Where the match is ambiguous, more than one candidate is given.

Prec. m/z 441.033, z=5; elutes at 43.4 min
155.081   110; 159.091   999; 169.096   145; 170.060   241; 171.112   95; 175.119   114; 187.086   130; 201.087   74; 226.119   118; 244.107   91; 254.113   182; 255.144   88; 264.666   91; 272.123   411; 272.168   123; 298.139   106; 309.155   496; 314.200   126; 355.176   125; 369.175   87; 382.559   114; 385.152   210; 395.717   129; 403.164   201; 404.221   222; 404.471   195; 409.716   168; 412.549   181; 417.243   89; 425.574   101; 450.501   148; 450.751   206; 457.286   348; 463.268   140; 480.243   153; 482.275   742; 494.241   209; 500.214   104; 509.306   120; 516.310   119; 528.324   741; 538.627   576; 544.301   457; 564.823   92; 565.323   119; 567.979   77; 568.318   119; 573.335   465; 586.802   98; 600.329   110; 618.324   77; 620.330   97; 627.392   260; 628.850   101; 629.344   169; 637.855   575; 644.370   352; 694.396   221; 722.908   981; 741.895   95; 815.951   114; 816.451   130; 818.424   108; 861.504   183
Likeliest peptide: EAAMPAWGLEQRPHVAGKPR (0.99)
Chemical formula: C97H153N31O26S
Share of listed intensity explained: 68%
Precursor neutral mass: 2200.129 Da
Order taken from the database: E1-A2, P13-H14, G17-K18
Assigned peaks: y1 (175.119), y2 (272.168), y4 (457.286), y5 (528.324), y5++ (264.666), y6 (627.392), y6++ (314.200), y8 (861.504), y9++ (509.306), y10++ (573.335), y10+++ (382.559), y11++ (637.855), y11+++ (425.574), y12++ (694.396), y12+++ (463.268), y13++ (722.908), y13+++ (482.275), y14++ (815.951), y14+++ (544.301), y15+++ (567.979), y16+++ (600.329), b2 (201.087), b3 (272.123), b4 (403.164), b5 (500.214), y2-NH3 (255.144), y10-NH3++ (564.823), y11-H2O++ (628.850), y11-NH3++ (629.344), b3-H2O (254.113), b4-H2O (385.152), PA internal (169.096), GL internal (171.112), WG internal (244.107), PAW internal (355.176), immonium W (159.091), y10-NH3++ iso1 (565.323), y15+++ iso1 (568.318), y14++ iso1 (816.451)

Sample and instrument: The sample is from Homo sapiens. The digest was prepared with trypsin. The method of fragmentation was HCD.